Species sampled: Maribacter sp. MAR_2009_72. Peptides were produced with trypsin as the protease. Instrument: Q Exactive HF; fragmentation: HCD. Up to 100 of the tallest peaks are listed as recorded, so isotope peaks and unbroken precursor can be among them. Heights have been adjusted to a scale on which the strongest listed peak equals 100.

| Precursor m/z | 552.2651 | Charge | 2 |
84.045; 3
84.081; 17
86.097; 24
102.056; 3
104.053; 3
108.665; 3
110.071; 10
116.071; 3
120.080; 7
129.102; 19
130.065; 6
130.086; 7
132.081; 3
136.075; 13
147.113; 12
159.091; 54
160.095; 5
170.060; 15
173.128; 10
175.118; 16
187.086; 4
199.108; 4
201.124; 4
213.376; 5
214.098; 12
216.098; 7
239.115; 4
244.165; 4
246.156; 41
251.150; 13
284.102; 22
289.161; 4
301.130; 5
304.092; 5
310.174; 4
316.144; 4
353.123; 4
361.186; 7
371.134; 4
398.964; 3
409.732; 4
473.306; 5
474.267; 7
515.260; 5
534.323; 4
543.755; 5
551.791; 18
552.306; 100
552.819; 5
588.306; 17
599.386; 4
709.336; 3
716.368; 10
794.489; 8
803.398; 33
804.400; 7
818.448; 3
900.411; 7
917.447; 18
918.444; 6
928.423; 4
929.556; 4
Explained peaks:
  84.045 immonium Q-NH3
  86.097 immonium L/I
  159.091 immonium W
  160.095 immonium W isotope
  175.118 y1
  216.098 int. SQ
  246.156 y2
  284.102 b2-NH3
  301.130 b2
  361.186 y3
  371.134 b3-NH3
  474.267 y4
  543.755 p-NH3++
  588.306 y5
  716.368 y6
  803.398 y7
  804.400 y7 isotope
  900.411 y8-NH3
  917.447 y8
  918.444 y8 isotope
Sequences that fit: {"WNSQNLDAR": "99%"}
Formula: C46H70N16O16
Precursor mass error: +0.1 ppm
Bond coverage: 8 of 8
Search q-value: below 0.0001
Observed mass: 1102.516 Da
Stretches of unproven order: none